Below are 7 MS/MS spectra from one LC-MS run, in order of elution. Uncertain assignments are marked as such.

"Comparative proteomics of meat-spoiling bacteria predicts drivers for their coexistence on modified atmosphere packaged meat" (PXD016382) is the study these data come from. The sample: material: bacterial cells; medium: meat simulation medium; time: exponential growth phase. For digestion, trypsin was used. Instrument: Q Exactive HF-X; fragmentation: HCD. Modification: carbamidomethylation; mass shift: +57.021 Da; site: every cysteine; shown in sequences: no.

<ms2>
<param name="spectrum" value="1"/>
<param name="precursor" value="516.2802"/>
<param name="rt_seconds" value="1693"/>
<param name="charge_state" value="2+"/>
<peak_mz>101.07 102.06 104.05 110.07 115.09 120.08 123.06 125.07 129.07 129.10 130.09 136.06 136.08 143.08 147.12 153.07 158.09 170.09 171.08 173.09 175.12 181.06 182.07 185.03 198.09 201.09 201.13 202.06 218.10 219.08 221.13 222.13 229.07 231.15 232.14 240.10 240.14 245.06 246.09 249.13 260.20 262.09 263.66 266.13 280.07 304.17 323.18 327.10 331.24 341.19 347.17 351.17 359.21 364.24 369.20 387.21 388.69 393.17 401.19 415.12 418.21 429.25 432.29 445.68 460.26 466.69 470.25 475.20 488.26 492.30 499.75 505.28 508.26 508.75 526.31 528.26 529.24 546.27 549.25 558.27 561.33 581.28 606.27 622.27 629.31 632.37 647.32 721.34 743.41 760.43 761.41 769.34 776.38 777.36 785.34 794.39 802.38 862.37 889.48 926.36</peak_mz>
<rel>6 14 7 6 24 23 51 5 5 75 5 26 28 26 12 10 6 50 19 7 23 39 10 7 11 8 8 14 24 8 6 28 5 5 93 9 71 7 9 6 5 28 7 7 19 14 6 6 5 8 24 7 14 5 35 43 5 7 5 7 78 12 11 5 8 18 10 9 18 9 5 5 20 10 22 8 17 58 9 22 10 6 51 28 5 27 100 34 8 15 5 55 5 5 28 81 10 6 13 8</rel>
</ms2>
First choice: AAEQAETALK (confidence 0.90)
Mods: none
Elemental formula: C43H74N12O17
Intensity explained: 14%
Termini: one end was not made by the enzyme
Peak labels: y1-H2O (129.10); y6 (632.37); b2 (143.08); a2 (115.09); y7 (760.43); immonium E (102.06); y8 (889.48); y1 (147.12); y4 (432.29); y5 (561.33); y7-NH3 (743.41); immonium Q (101.07); y2 (260.20); y1-NH3 (130.09); y3 (331.24); b2-H2O (125.07)

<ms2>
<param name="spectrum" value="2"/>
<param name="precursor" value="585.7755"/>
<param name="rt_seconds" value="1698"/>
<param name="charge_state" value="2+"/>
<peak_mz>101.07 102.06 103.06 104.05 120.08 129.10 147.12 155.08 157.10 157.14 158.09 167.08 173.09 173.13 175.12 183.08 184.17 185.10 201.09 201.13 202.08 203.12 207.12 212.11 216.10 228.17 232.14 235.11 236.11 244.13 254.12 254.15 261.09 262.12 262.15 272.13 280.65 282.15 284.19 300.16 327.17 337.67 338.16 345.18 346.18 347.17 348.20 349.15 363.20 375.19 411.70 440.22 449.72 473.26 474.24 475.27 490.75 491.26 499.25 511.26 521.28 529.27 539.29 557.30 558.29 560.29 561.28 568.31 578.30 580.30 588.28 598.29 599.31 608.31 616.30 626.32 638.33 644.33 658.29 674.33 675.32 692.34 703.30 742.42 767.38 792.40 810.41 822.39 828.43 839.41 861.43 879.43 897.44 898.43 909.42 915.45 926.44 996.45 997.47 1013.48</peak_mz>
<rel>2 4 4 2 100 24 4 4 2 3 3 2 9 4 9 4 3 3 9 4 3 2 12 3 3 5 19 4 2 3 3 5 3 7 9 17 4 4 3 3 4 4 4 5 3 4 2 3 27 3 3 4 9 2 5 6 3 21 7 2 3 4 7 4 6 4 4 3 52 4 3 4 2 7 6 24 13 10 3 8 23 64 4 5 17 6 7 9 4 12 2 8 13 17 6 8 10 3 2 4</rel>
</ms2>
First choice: GDVMEYKDGR isolated at M+1 (confidence 0.90)
Mods: none
Elemental formula: C48H76N14O18S
Intensity explained: 16%
Peak labels: y2 (232.14); b3 (272.13); y7 (898.43); y6 (767.38); y5 (638.33); y1 (175.12); y7++ (449.72); y8++ (499.25); y4 (475.27); immonium E (102.06); y3 (347.17); y6-H2O++ (375.19); b3-H2O (254.12); y1-NH3 (158.09); a3 (244.13); immonium M (104.05)

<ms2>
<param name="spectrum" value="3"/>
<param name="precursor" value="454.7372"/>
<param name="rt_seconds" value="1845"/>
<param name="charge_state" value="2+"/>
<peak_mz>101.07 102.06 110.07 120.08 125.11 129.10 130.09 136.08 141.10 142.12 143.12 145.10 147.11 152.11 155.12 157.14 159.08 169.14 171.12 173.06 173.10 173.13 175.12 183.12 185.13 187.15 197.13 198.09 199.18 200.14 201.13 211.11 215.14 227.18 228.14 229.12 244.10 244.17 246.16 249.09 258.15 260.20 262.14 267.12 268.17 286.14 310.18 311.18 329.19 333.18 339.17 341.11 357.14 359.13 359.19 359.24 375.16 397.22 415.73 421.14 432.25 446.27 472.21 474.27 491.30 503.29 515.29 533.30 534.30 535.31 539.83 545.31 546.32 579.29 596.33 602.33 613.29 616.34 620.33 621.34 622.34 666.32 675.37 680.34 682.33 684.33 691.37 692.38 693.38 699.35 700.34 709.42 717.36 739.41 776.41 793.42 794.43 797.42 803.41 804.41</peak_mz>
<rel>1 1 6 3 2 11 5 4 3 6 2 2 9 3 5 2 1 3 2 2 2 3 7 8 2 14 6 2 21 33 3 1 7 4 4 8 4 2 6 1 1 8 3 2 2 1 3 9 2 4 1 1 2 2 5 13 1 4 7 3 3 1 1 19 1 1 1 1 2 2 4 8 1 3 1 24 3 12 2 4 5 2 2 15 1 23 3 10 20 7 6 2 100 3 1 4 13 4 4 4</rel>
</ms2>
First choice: NITM[Oxidation]GDLK isolated at M+1 (confidence 0.85) or something unlisted (confidence 0.15)
Mods: oxidation on M4
Elemental formula: C37H66N10O14S
Intensity explained: 22%
Peak labels: a2 (200.14); y6 (680.34); y7 iso1 (794.43); y6-CH4SO (616.34); y1-H2O (129.10); y1 (147.11); b3-H2O (311.18); y2 (260.20); y1-NH3 (130.09); y7 (793.42); y7++ (397.22); b2 (228.14); y4 (432.25); y5 (579.29); b3 (329.19); b2-NH3 (211.11); y5-CH4SO (515.29)

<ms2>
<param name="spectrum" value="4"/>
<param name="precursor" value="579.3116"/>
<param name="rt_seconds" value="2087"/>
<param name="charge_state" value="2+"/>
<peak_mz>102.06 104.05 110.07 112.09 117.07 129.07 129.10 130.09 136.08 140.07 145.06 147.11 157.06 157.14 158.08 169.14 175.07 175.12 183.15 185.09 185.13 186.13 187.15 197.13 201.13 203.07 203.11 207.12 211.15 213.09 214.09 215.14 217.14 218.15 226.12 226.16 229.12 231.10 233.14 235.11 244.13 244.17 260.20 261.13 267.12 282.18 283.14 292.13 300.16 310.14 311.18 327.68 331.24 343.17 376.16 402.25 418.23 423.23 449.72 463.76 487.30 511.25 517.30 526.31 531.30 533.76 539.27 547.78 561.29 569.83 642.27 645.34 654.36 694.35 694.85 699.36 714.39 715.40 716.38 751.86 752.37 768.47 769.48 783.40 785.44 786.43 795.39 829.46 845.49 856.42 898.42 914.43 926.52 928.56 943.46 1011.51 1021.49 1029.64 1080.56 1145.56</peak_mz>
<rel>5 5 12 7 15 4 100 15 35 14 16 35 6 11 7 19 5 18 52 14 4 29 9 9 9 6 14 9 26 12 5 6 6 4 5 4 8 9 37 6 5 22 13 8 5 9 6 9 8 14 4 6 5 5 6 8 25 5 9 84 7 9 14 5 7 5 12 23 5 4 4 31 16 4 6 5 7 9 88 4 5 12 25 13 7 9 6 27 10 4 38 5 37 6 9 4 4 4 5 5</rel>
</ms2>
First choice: ETPLANENIR isolated at M+1 (confidence 0.99)
Mods: none
Elemental formula: C48H81N15O18
Intensity explained: 28%
Peak labels: y6 (716.38); y8++ (463.76); y8 (926.52); y5 (645.34); y7 (829.46); y1 (175.12); a2 (203.11); b3-H2O (310.14); b2-H2O (213.09); b2 (231.10); int(PLA) (282.18); a3 (300.16); y3 (402.25); y4 (531.30); immonium R-NH3 (112.09); b4-H2O (423.23); a1 (102.06); y6-NH3 (699.36)

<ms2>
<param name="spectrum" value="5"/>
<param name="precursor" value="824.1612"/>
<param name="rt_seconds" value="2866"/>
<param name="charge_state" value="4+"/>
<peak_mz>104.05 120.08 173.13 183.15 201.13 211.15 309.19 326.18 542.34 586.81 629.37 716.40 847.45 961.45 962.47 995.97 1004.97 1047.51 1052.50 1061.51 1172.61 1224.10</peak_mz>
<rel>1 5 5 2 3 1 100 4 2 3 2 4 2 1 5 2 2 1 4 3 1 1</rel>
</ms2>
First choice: TVLEEGAHYGDQQIGHGESIPIDMSSPNIAK (confidence 0.90)
Mods: none
Elemental formula: C141H221N39O50S
Intensity explained: 29%
Peak labels: y9 (962.47); a2 (173.13); int(PID) (326.18); b20-H2O++ (1052.50); y7 (716.40); b20++ (1061.51); y11++ (586.81); b2 (201.13); b19++ (1004.97); y5 (542.34); b19-H2O++ (995.97); y6 (629.37); y8 (847.45); b18++ (961.45); y11 (1172.61); immonium M (104.05); b23++ (1224.10)

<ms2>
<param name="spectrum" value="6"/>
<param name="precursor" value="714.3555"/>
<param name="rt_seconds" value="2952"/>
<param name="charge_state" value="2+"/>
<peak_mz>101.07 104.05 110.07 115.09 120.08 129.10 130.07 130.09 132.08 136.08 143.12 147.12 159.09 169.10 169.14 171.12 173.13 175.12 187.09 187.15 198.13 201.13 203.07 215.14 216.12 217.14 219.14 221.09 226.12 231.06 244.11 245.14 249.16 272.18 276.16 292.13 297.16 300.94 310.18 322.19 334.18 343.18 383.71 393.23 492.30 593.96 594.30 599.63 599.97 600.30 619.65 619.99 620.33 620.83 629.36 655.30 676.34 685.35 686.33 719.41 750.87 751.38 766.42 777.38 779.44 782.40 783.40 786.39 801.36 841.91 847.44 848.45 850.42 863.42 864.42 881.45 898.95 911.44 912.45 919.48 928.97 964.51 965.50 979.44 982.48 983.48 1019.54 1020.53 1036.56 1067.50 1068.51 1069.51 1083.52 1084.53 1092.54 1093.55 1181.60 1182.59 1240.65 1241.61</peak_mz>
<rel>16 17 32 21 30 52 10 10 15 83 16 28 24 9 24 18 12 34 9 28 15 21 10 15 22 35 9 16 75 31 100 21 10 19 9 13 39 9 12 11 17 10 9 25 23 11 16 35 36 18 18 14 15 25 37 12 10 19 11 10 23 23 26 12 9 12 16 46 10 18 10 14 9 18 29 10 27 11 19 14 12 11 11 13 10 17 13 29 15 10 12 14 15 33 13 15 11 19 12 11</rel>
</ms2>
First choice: GWVTAEYSM[Oxidation]LPR isolated at M+2 (confidence 0.75) or something unlisted (confidence 0.25)
Peak labels: b2 (244.11); immonium Y (136.08); y1 (175.12); y9 iso1 (1084.53); immonium W (159.09); a2 (216.12); y2 (272.18); y7 iso1 (912.45); y10 (1182.59); y8 iso1 (983.48); immonium M (104.05); y6 iso1 (783.40); y9 (1083.52); y7-CH4SO iso1 (848.45); y6 (782.40); y7 (911.44); b3 (343.18); y11-NH3++ (676.34); y7-CH4SO (847.44); y8 (982.48)

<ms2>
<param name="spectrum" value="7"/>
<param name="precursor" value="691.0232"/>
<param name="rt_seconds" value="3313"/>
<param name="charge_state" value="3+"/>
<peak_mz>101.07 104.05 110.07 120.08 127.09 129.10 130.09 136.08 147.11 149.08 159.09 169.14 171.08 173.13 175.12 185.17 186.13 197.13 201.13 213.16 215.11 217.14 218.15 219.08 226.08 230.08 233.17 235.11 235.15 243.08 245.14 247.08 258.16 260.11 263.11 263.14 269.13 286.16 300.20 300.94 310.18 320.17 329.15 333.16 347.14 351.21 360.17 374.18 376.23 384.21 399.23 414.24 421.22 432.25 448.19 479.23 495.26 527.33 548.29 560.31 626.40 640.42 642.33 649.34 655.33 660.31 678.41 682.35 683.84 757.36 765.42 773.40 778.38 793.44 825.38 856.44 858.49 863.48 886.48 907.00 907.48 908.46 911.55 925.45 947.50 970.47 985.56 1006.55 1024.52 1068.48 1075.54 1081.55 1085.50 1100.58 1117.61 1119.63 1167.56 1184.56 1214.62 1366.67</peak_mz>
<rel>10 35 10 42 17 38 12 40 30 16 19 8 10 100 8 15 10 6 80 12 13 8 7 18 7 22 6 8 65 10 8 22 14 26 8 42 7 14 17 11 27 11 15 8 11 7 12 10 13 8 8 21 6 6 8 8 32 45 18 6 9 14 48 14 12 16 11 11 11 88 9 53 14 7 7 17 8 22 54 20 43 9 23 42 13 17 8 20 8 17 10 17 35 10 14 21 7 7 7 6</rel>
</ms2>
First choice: DMIKGDLLVDNVDFGQYK isolated at M+1 (confidence 0.99)
Mods: none
Elemental formula: C92H144N22O30S
Intensity explained: 41%
Peak labels: y6 (757.36); b8 (886.48); b7 (773.40); y5 (642.33); immonium F (120.08); immonium Y (136.08); y1-H2O (129.10); y9 (1085.50); immonium M (104.05); y4 (495.26); y1 (147.11); y2 (310.18); b2 (247.08); int(IKGD) (414.24); a2 (219.08); y8 (970.47); y7 (856.44); y9-NH3 (1068.48); b6 (660.31); int(VDN) (329.15); y11++ (649.34); y1-NH3 (130.09); b3 (360.17); immonium Q (101.07); b10 (1100.58); int(GDLL) (399.23); b9 (985.56); int(DFGQ) (448.19); int(FGQ) (333.16); y10 (1184.56); y10-NH3 (1167.56); b11 (1214.62); y3-NH3 (421.22)